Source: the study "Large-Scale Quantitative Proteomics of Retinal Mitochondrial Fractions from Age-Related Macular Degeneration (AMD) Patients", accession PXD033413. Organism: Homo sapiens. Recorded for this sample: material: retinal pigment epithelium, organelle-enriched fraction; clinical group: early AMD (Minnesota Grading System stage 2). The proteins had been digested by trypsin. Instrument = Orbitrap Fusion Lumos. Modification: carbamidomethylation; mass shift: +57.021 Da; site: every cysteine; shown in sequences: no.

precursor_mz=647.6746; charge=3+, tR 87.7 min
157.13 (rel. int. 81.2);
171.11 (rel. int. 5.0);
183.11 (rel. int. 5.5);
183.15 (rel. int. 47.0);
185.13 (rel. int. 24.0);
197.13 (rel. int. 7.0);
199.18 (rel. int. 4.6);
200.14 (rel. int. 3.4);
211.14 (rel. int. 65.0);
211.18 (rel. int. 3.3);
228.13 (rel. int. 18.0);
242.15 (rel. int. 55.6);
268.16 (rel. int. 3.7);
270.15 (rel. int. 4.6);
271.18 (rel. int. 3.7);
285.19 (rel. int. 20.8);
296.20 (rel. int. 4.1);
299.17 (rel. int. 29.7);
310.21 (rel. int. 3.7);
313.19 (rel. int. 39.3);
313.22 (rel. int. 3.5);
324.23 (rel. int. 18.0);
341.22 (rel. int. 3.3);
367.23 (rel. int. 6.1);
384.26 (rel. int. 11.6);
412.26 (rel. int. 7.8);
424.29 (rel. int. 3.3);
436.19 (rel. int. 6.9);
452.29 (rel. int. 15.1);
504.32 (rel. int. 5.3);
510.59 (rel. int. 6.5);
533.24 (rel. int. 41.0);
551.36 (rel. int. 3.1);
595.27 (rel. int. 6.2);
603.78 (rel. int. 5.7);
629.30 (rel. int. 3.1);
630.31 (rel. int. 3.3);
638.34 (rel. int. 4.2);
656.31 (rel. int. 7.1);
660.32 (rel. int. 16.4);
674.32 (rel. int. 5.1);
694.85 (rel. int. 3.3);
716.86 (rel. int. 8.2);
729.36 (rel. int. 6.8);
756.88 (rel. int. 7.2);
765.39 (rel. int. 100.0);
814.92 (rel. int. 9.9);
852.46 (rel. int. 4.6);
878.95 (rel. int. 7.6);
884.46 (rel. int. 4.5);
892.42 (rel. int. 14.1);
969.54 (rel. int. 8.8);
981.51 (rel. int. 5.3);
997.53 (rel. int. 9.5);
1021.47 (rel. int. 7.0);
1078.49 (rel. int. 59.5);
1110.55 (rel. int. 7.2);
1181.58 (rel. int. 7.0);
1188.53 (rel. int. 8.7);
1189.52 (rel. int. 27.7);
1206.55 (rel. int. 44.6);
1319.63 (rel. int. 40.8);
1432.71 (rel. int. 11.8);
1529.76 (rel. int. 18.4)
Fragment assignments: nothing assigned
Likeliest peptide: no reliable match
Neutral mass: 1940.002 Da